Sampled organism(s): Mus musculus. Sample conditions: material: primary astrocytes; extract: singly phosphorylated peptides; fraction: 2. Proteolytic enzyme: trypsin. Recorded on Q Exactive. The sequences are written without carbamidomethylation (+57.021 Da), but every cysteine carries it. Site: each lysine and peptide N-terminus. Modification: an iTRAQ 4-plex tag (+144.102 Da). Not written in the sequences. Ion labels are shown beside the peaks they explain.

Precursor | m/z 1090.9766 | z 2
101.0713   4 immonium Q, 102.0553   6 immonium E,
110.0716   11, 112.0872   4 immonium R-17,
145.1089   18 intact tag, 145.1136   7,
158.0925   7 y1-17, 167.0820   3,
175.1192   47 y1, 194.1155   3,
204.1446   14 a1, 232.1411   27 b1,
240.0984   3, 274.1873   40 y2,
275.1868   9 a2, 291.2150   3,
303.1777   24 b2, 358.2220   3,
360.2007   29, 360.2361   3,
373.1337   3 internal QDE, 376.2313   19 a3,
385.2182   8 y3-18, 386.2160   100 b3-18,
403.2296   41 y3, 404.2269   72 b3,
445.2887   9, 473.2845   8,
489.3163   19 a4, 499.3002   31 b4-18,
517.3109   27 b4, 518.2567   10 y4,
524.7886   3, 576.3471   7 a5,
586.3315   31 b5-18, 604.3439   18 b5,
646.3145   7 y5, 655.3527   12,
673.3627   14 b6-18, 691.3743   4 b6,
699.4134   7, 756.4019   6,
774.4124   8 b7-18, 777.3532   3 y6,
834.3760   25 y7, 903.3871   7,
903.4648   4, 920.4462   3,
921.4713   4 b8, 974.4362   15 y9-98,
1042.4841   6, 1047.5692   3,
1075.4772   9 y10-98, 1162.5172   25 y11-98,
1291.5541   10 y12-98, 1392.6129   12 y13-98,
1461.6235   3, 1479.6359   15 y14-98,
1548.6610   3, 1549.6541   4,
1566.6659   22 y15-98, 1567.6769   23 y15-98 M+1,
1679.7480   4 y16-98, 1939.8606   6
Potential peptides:
#1 SATLSSTESTAS(+79.97)GMQDEVR, almost certain
Modified residues: phosphorylation on S12 | Elemental formula: C80[13C]3H142N24[15N]O39PS | Calculated monoisotopic mass: 2179.9426 Da | Intensity explained: 84% | Source protein: A-kinase anchor protein 12 (Akap12, Q9WTQ5) | Position in protein: 626-644 | Species: Mus musculus | Stretches of unproven order: T7-E8, S9-S12